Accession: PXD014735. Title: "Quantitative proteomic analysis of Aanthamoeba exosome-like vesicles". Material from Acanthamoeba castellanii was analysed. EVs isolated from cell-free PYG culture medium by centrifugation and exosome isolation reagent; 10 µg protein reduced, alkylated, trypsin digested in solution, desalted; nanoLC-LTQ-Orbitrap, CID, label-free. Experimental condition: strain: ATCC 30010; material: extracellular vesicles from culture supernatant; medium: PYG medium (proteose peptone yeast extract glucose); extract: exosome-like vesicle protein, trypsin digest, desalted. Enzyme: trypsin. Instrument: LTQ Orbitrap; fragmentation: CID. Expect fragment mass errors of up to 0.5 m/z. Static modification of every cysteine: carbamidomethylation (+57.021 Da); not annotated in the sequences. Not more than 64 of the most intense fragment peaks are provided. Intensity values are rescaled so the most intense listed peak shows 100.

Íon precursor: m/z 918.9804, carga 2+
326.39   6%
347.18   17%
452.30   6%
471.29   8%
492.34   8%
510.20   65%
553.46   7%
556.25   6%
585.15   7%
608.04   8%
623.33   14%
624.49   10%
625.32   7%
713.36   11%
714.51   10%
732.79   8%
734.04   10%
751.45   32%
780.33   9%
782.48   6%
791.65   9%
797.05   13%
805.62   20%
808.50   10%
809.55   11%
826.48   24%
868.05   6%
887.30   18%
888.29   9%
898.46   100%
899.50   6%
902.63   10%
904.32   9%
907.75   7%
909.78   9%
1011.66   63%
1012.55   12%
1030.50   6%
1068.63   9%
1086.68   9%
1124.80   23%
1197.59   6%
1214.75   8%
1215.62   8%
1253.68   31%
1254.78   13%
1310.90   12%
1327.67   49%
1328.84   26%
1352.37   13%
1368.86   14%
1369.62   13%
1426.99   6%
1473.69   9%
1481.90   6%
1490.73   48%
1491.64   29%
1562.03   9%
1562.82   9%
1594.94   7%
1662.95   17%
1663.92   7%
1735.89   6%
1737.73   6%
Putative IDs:
1) INQLDELIM(ox)QLYATR (prob. 0.50)
2) INQLDELLM(ox)QLYATR (prob. 0.50)
Measured neutral mass: 1835.946 Da
Fragment assignments (first sequence): 347.18 (y3) | 452.30 (b4-NH3) | 492.34 (y4-H2O) | 510.20 (y4) | 556.25 (a5) | 623.33 (y5) | 713.36 (b6) | 751.45 (y6) | 805.62 (y13++) | 808.50 (b7-H2O) | 826.48 (b7) | 898.46 (y7) | 899.50 (y7 isotope) | 1011.66 (y8) | 1012.55 (y8 isotope) | 1068.63 (b9-H2O) | 1086.68 (b9) | 1124.80 (y9) | 1197.59 (b10-NH3) | 1214.75 (b10) | 1215.62 (b10 isotope) | 1253.68 (y10) | 1254.78 (y10 isotope) | 1327.67 (b11) | 1328.84 (b11 isotope) | 1368.86 (y11) | 1473.69 (b12-NH3) | 1481.90 (y12) | 1490.73 (b12) | 1491.64 (b12 isotope) | 1662.95 (b14) | 1663.92 (b14 isotope)